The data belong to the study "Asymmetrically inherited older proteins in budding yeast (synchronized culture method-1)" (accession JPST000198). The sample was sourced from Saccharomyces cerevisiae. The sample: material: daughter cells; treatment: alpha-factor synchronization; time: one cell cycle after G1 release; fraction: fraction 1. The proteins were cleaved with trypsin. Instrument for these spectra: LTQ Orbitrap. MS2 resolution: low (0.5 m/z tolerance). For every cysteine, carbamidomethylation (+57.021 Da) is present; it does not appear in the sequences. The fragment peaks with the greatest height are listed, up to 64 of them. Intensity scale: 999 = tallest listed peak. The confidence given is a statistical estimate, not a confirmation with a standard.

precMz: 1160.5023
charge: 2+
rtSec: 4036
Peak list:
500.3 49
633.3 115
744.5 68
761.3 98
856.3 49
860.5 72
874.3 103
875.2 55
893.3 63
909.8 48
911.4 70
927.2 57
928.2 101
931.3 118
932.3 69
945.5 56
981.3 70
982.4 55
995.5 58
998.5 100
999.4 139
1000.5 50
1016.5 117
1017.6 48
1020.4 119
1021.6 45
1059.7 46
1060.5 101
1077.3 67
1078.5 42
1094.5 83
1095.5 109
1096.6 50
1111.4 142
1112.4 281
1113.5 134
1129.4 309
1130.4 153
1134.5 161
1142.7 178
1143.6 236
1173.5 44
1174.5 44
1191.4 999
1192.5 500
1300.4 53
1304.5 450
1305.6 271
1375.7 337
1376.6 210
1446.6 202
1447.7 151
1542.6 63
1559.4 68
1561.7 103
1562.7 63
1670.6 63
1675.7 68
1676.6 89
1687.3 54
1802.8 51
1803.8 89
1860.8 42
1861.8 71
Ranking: {"SNEEGGANDAAIGNCVQDEEKL": 0.99}
Modified residues: only the fixed ones; Formula: C91H146N28O41S; Theoretical neutral mass: 2318.9921 Da; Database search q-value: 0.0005; From protein: Late secretory pathway protein AVL9 (AVL9, Q12500); Protein positions: 743-764; Neutral mass: 2318.990 Da
Ions assigned: y5 633.3 | y6 761.3 | y7 860.5 | y8 1020.4 | y9 1134.5 | y10 1191.4 | y11 1304.5 | y12 1375.7 | y13 1446.6 | y14 1561.7 | y15 1675.7 | y17 1803.8 | y18 1860.8 | y18++ 931.3 | y19++ 995.5 | y20++ 1060.5 | b9 874.3 | b10 945.5 | b11 1016.5 | b12 1129.4 | b14 1300.4 | b18 1802.8 | y10-H2O 1173.5 | y10-NH3 1174.5 | b9-H2O 856.3 | b10-H2O 927.2 | b10-NH3 928.2 | b11-H2O 998.5 | b11-NH3 999.4 | b12-H2O 1111.4 | b12-NH3 1112.4 | b16-NH3 1542.6 | b17-NH3 1670.6 | b9 iso1 875.2 | b11-NH3 iso1 1000.5 | b11 iso1 1017.6 | y8 iso1 1021.6 | b12-NH3 iso1 1113.5 | b12 iso1 1130.4 | y10 iso1 1192.5 | y11 iso1 1305.6 | y12 iso1 1376.6 | y13 iso1 1447.7 | y14 iso1 1562.7